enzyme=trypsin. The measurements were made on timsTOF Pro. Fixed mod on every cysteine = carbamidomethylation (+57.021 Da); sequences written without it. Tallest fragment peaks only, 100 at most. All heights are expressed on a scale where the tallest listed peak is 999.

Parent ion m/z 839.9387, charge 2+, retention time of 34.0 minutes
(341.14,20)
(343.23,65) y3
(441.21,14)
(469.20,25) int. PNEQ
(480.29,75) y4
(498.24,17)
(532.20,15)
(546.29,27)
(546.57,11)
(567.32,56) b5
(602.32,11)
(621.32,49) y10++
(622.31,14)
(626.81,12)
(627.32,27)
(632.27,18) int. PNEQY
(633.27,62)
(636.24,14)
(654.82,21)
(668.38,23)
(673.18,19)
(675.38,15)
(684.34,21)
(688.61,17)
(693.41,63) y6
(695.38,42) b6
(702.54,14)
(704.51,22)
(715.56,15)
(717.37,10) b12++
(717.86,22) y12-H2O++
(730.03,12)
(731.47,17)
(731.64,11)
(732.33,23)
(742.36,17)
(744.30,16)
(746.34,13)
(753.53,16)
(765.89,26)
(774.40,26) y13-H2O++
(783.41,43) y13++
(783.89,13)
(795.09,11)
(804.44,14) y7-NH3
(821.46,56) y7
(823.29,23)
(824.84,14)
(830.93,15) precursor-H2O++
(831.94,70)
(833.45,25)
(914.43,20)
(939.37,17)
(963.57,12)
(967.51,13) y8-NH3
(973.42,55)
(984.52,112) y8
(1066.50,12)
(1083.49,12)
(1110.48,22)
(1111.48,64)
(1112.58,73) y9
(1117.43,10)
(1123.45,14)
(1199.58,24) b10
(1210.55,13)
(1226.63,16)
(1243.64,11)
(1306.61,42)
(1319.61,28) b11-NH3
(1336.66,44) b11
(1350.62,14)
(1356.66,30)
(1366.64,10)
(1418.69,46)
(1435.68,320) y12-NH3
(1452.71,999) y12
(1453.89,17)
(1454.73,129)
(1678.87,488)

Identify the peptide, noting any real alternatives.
{"LLPNEQYQNVHPVK": "99%"}

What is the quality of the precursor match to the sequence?
Referenced to the computed m/z of 839.9492, the error is -12.5 ppm.